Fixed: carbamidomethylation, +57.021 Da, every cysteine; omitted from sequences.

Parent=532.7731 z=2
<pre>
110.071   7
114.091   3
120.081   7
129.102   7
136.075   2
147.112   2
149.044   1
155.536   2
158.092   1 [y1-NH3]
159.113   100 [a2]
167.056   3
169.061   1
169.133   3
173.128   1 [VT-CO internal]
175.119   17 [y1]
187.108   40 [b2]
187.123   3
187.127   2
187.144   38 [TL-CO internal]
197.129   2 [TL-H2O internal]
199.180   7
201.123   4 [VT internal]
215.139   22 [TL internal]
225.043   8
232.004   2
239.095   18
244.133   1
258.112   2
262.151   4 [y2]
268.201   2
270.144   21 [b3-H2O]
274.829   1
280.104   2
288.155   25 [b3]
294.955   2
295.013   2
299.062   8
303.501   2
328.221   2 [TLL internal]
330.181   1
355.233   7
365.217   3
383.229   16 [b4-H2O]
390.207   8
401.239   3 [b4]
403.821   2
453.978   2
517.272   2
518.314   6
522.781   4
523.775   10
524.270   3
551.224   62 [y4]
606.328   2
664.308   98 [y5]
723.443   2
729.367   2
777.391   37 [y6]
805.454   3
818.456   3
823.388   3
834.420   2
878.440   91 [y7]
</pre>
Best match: SVTLLCQ(deam)SR
Confidence: 99%
Modified residues: deamidation on Q7; Mass error: -1.5 ppm; Cleavages seen: 6 of 8; Protein: Leukocyte immunoglobulin-like receptor subfamily B member 4 (LILRB4, Q8NHJ6); Species: Homo sapiens

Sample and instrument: The origin of the sample is Homo sapiens. Digestion was done with trypsin. The data were collected using HCD fragmentation.